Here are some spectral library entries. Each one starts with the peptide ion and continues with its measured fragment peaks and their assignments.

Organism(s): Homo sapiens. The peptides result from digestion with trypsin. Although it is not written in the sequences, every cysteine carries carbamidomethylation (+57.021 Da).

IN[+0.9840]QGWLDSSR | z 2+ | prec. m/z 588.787
120.081 61
127.087 39
129.066 62
129.103 64
130.087 25
133.061 46
136.076 52
141.102 16
143.118 19
145.098 102
147.113 24
155.081 19
157.133 32
159.093 31 immonium W
161.128 27
169.097 13
169.135 15
170.118 19
173.092 130
173.129 22
175.119 73 y1
185.129 42
195.114 15
197.129 153
201.124 26 a2
207.113 36
214.082 16
215.139 671
225.123 62
227.066 15
229.120 42 b2
231.098 51
232.095 13
233.167 16
235.109 21
241.155 20
243.105 20
243.134 118
244.094 55
245.485 12
246.147 14
268.129 24
268.165 28
286.140 24
286.177 87
289.155 43 y5^2
292.170 53
308.161 179
326.171 240
344.181 35
349.184 63 y3
351.204 72
357.174 17 b3
369.214 16
379.198 126
393.217 51
397.209 170
401.875 14
412.219 18
415.219 54
417.177 14
422.269 38
448.229 18
458.236 37
464.210 52 y4
480.246 30
487.196 18 int N[+0.9840]QGW
488.224 14
533.283 15
559.289 29 y5-H2O
577.300 999 y5
628.373 15
630.336 19
644.353 15
648.338 819
691.325 35
726.411 17
742.414 15
743.420 25
761.249 24
761.422 551
763.393 69
817.416 18
820.393 264 y7
829.448 35
832.460 344
842.449 13
845.451 76
891.435 16
915.477 31
931.438 38 y8-NH3
933.506 660
933.731 25
942.532 15
948.459 67 y8
1046.452 38 y9-NH3
1063.483 202 y9
Confidence: secure

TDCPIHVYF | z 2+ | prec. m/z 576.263
120.081 78 immonium F
129.066 15
129.102 22
130.069 81
133.043 65 immonium C(cam)
133.061 17
136.076 109 immonium Y
143.118 11
147.112 12
157.133 22
158.063 10
158.092 19
166.086 23 y1
169.134 11
171.076 24
173.128 13
175.090 338
175.118 64
185.127 36
189.087 22 a2
199.180 100
201.088 21
203.085 562
209.139 12
217.081 33 b2
217.137 39
227.176 67
235.144 12
237.134 24
245.128 52
251.140 11
262.150 31
263.089 11
271.147 32
298.158 11
298.212 38
316.169 396
329.151 13 y2
332.125 36
334.124 14
348.202 23 int PIH
350.214 17
354.185 22
362.659 15 b6^2
376.165 35
377.110 14 b3
378.210 15
391.187 13
393.190 89
401.258 24
429.252 30
447.209 11
447.274 18 int PIHV
467.267 13
505.205 13
508.229 23
522.233 115
558.303 11
565.276 20 y4
593.270 417
607.301 25
655.312 17
706.292 41 b6-H2O
722.321 11
724.311 999 b6
819.388 14
820.368 14
823.385 13 b7
837.394 655
838.411 30
935.437 12 y7
950.479 378
1021.517 229
1031.490 14
Confidence: probable